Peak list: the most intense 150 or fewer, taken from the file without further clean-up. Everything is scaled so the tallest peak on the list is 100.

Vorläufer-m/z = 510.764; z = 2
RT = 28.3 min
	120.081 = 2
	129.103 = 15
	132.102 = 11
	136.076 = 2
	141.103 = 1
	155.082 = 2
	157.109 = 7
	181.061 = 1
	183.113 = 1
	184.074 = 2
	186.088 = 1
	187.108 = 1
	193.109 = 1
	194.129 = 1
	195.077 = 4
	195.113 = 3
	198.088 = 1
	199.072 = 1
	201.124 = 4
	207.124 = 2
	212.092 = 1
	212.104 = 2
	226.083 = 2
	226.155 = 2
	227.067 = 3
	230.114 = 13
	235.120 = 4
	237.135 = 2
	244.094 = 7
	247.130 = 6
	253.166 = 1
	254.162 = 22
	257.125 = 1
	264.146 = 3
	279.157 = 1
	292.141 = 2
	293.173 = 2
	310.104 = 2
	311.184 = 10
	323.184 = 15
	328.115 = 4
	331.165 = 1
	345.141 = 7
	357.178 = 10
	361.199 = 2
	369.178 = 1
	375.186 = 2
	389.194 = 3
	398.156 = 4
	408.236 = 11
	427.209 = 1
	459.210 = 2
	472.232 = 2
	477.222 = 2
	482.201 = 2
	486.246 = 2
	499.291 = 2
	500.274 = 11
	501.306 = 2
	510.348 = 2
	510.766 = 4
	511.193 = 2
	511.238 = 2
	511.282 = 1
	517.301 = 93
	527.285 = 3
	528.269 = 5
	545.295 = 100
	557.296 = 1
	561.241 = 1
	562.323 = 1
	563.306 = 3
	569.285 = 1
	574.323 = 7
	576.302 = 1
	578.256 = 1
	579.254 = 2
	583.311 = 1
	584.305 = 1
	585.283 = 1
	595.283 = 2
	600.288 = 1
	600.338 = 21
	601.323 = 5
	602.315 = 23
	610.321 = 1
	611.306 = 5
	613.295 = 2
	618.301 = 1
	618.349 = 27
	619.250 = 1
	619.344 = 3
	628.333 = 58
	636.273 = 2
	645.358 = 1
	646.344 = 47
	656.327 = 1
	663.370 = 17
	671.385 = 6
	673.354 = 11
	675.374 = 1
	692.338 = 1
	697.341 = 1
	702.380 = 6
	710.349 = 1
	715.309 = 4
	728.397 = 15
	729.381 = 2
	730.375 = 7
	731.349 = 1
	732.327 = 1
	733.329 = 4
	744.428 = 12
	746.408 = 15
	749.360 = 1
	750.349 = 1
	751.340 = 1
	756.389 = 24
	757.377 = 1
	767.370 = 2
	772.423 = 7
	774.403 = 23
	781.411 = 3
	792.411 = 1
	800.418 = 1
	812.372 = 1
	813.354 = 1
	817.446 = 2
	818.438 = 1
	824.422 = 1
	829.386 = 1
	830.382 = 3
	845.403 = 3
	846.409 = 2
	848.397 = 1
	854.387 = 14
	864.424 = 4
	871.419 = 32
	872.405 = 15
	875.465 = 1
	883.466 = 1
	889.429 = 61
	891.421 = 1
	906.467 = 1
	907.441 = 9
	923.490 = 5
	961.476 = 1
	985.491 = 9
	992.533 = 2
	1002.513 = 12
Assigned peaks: 132.102 = y1 | 155.082 = internal PG | 207.124 = internal PH-28 | 212.104 = internal TQ-18 | 230.114 = internal TQ | 235.120 = internal PH | 237.135 = b2-17 | 244.094 = internal QD | 247.130 = y2 | 254.162 = b2 | 264.146 = b5-18^2 | 292.141 = internal GPH | 293.173 = b3-18 | 311.184 = b3 | 345.141 = internal TQD | 357.178 = y3-18 | 375.186 = y3 | 389.194 = internal PGPH | 408.236 = b4 | 459.210 = y4-17 | 482.201 = internal HTQD | 510.766 = precursor^2 | 517.301 = a5 | 527.285 = b5-18 | 528.269 = b5-17 | 545.295 = b5 | 579.254 = internal PHTQD | 595.283 = y5-18 | 613.295 = y5 | 618.301 = internal PGPHTQ | 618.349 = a6 | 628.333 = b6-18 | 646.344 = b6 | 692.338 = y6-18 | 710.349 = y6 | 746.408 = a7 | 749.360 = y7-18 | 750.349 = y7-17 | 756.389 = b7-18 | 757.377 = b7-17 | 767.370 = y7 | 774.403 = b7 | 864.424 = y8 | 871.419 = b8-18 | 872.405 = b8-17 | 889.429 = b8
Interpretation: RPGPHTQDL 0.99
Calculated mass: 1019.5148 Da
Source protein: Pulmonary surfactant-associated protein B (SFTPB, P07988)
Species: Homo sapiens
Precursor neutral mass: 1019.513 Da

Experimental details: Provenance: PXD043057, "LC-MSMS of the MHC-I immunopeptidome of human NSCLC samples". Sample source (organism): Homo sapiens. The sample: material: lung tumor tissue; clinical group: non-small cell lung carcinoma; extract: MHC class I immunoprecipitation (W6/32), eluted peptides. Digestion enzyme: none used. The instrument used was orbitrap.